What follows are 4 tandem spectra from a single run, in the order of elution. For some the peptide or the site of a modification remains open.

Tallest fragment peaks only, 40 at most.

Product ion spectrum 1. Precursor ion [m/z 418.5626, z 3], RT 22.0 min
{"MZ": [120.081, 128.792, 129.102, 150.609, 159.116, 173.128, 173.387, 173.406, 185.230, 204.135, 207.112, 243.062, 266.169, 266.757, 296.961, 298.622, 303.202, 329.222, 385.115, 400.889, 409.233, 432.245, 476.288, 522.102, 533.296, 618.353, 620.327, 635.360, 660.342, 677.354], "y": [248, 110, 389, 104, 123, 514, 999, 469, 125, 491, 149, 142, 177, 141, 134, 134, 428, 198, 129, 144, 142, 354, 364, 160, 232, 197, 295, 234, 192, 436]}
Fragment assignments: 204.135 = y2; 303.202 = y3; 432.245 = y4; 533.296 = y5; 620.327 = y6; 677.354 = y7; 329.222 = b3; 476.288 = b4; 129.102 = y1-H2O; 120.081 = immonium F
Best candidate: KLSFTGSTEVGK, probability 99%
Modifications: none
Calculated mass: 1252.6663 Da
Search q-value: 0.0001
From protein: Succinate-semialdehyde dehydrogenase [NADP(+)] GabD (gabD2, A0A0D8FTL2)
Protein positions: 234-245

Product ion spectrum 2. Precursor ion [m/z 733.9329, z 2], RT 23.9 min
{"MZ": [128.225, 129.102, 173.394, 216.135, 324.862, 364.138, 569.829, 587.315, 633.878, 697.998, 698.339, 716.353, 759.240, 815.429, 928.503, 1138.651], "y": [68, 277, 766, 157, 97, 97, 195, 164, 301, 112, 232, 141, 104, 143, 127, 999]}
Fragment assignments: 587.315 = y7; 716.353 = y8; 815.429 = y9; 928.503 = y10; 1138.651 = y12; 569.829 = y12++; 633.878 = y13++; 129.102 = y1-H2O; 698.339 = y8-H2O; 216.135 = internal SK
Best candidate: LSKPILVEGPAGTGK, probability 90%
Modifications: none
Calculated mass: 1465.8504 Da
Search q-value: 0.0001
From protein: Replication factor C large subunit (FEAC_00500, A0A0D8FXW2)
Protein positions: 34-48

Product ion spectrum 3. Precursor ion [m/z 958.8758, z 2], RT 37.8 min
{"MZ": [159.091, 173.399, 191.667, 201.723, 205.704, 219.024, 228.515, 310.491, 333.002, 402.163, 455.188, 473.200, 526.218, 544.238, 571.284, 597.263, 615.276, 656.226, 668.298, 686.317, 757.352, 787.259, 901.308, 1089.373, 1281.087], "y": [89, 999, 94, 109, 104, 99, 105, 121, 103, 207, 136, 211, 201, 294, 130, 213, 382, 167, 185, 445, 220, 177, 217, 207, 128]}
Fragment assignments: 656.226 = y7; 787.259 = y8; 901.308 = y10; 1089.373 = y12; 402.163 = b5; 473.200 = b6; 544.238 = b7; 615.276 = b8; 686.317 = b9; 757.352 = b10; 455.188 = b6-H2O; 597.263 = b8-H2O; 668.298 = b9-H2O
Best candidate: DSGAAAAAAAAGMGGMGGM[Oxidation]GGMM, probability 35%; or DSGAAAAAAAAGMGGMGGMGGM[Oxidation]M, probability 30%; or DSGAAAAAAAAGMGGMGGMGGMM[Oxidation], probability 20%
From protein: Chaperonin GroEL (groEL2, A0A0D8FX83)
Protein positions: 528-550

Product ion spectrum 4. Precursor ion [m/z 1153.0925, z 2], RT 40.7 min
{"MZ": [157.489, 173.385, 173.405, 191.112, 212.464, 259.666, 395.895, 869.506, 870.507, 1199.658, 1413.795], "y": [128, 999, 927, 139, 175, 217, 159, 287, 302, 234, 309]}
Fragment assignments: 1199.658 = y12; 1413.795 = y14
Best candidate: AM[Oxidation]LQDM[Oxidation]AVLTGGQVIAEEVGLK, probability 60%

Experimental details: The sample under study is from Ferrimicrobium acidiphilum DSM 19497. Proteins were subjected to digestion with trypsin. Spectra were acquired by HCD fragmentation; the instrument was Orbitrap Fusion.